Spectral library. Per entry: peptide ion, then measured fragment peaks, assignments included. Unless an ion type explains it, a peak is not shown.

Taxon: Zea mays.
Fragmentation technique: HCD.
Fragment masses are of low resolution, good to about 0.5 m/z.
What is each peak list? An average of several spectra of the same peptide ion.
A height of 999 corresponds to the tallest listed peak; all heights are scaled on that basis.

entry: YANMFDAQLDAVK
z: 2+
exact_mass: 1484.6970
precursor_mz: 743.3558
mzs: [147.14,207.19,218.16,235.16,246.20,317.24,349.25,432.29,545.45,673.52,859.51,860.53,1006.61,1007.63,1137.61,1251.66]
intensities: [219,608,176,493,218,274,819,286,258,170,745,250,999,409,260,207]
annotation: ["y(1)+","a(2)+","b(2)-NH3+","b(2)+","y(2)+","y(3)+","b(3)+","y(4)+","y(5)+","y(6)+","y(8)+","y(8)+ M+1","y(9)+","y(9)+ M+1","y(10)+","y(11)+"]
Confidence: 99%

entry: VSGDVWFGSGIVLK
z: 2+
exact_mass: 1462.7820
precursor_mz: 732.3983
mzs: [147.12,187.15,244.15,260.15,359.22,360.19,430.27,458.31,472.41,529.43,644.45,673.52,674.51,791.53,820.59,821.58,1006.66,1007.66,1105.73,1106.71,1277.81,1278.73]
intensities: [211,322,77,621,947,185,216,163,79,130,94,767,237,82,925,353,999,405,198,93,153,111]
annotation: ["y(1)+","b(2)+","b(3)+","y(2)+","b(4)+","b(4)+ M+1","a(5)+","b(5)+","y(4)+","y(5)+","b(6)+","y(7)+","y(7)+ M+1","b(7)+","y(8)+","y(8)+ M+1","y(9)+","y(9)+ M+1","y(10)+","y(10)+ M+1","y(12)+","y(12)+ M+1"]
Confidence: 99%